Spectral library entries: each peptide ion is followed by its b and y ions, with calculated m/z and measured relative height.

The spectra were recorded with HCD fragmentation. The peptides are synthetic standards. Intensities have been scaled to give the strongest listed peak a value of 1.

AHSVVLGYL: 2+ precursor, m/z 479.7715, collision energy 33
#1 827.4410; 0.18 [b8]
#2 664.3777; 0.91 [b7]
#3 607.3562; 0.19 [b6]
#4 494.2722; 0.50 [b5]
#5 395.2037; 0.38 [b4]
#6 352.1867; 0.01 [y3]
#7 332.6925; 0.01 [b7++]
#8 304.1818; 0.03 [b6++]
#9 296.1353; 0.37 [b3]
#10 295.1652; 0.34 [y2]
#11 209.1033; 0.33 [b2]
#12 132.1019; 1.00 [y1]

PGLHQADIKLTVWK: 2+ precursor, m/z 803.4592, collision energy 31
#1 1338.7528; 0.07 [y11]
#2 1273.7263; 0.20 [b12]
#3 1201.6940; 0.24 [y10]
#4 1174.6578; 0.11 [b11]
#5 1073.6354; 0.43 [y9]
#6 1002.5983; 0.13 [y8]
#7 960.5261; 0.14 [b9]
#8 887.5713; 0.14 [y7]
#9 832.4312; 0.33 [b8]
#10 774.4872; 0.08 [y6]
#11 754.9328; 0.10 [y13++]
#12 730.4064; 0.17 [b13++]
#13 726.4221; 0.10 [y12++]
#14 719.3471; 0.44 [b7]
#15 669.8801; 0.48 [y11++]
#16 646.3923; 0.14 [y5]
#17 637.3668; 0.14 [b12++]
#18 604.3202; 0.17 [b6]
#19 601.3506; 0.05 [y10++]
#20 587.8326; 0.09 [b11++]
#21 537.3087; 0.08 [b10++]
#22 533.2831; 0.44 [b5]
#23 480.7667; 0.05 [b9++]
#24 432.2605; 0.21 [y3]
#25 405.2245; 0.41 [b4]
#26 333.1921; 1.00 [y2]
#27 268.1656; 0.11 [b3]
#28 155.0815; 0.13 [b2]
#29 147.1128; 0.54 [y1]

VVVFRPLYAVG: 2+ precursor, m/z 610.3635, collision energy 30
#1 1120.6514; 0.05 [y10]
#2 1045.6193; 1.00 [b9]
#3 1021.5829; 0.68 [y9]
#4 974.5822; 0.26 [b8]
#5 922.5145; 0.24 [y8]
#6 811.5189; 0.13 [b7]
#7 775.4461; 0.06 [y7]
#8 619.3450; 0.03 [y6]
#9 601.3820; 0.11 [b5]
#10 572.8475; 0.01 [b10++]
#11 523.3133; 0.13 [b9++]
#12 487.7947; 0.13 [b8++]
#13 406.2631; 0.03 [b7++]
#14 298.2125; 0.09 [b3]
#15 246.1448; 0.03 [y3]
#16 199.1441; 0.64 [b2]
#17 175.1077; 0.37 [y2]

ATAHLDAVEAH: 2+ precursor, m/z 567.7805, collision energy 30
#1 979.4843; 0.29 [b10]
#2 908.4472; 0.30 [b9]
#3 779.4046; 0.20 [b8]
#4 754.3730; 0.34 [y7]
#5 680.3362; 0.17 [b7]
#6 641.2889; 0.40 [y6]
#7 609.2991; 0.10 [b6]
#8 526.2620; 0.15 [y5]
#9 494.2722; 0.15 [b5]
#10 481.7382; 0.31 [y9++]
#11 446.2196; 0.58 [y8++]
#12 381.1881; 0.23 [b4]
#13 356.1565; 0.16 [y3]
#14 227.1139; 0.43 [y2]
#15 173.0921; 0.08 [b2]
#16 156.0768; 1.00 [y1]

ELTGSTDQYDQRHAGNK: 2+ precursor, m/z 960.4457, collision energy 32
#1 1576.7098; 0.12 [y14]
#2 1331.6086; 0.14 [y11]
#3 1216.5818; 0.48 [y10]
#4 1088.5232; 0.40 [y9]
#5 925.4598; 0.17 [y8]
#6 895.9244; 0.19 [y16++]
#7 887.3930; 0.52 [b16++]
#8 839.3824; 1.00 [y15++]
#9 810.4329; 0.86 [y7]
#10 788.8586; 0.38 [y14++]
#11 608.7945; 0.38 [y10++]
#12 389.2143; 0.33 [y4]
#13 318.1772; 0.19 [y3]
#14 243.1339; 0.17 [b2]

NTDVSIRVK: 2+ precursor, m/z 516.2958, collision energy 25
#1 917.5414; 0.04 [y8]
#2 885.4789; 0.06 [b8]
#3 816.4938; 0.71 [y7]
#4 786.4105; 0.05 [b7]
#5 701.4669; 0.40 [y6]
#6 602.3984; 0.78 [y5]
#7 517.2253; 0.04 [b5]
#8 515.3664; 0.15 [y4]
#9 459.2744; 0.59 [y8++]
#10 443.2431; 0.03 [b8++]
#11 430.1932; 0.15 [b4]
#12 408.7505; 0.23 [y7++]
#13 402.2823; 0.13 [y3]
#14 393.7089; 0.03 [b7++]
#15 351.2371; 0.07 [y6++]
#16 331.1248; 0.41 [b3]
#17 246.1812; 0.07 [y2]
#18 216.0979; 1.00 [b2]
#19 147.1128; 0.10 [y1]

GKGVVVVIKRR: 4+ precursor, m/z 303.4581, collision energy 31
#1 572.3991; 0.08 [y4]
#2 540.3504; 0.02 [b6]
#3 459.3150; 0.09 [y3]
#4 441.2820; 0.14 [b5]
#5 435.3058; 0.09 [y7++]
#6 385.7716; 0.65 [y6++]
#7 342.2136; 0.26 [b4]
#8 336.2374; 1.00 [y5++]
#9 286.7032; 0.32 [y4++]
#10 243.1452; 0.06 [b3]
#11 230.1611; 0.05 [y3++]
#12 186.1237; 0.14 [b2]
#13 175.1190; 0.61 [y1]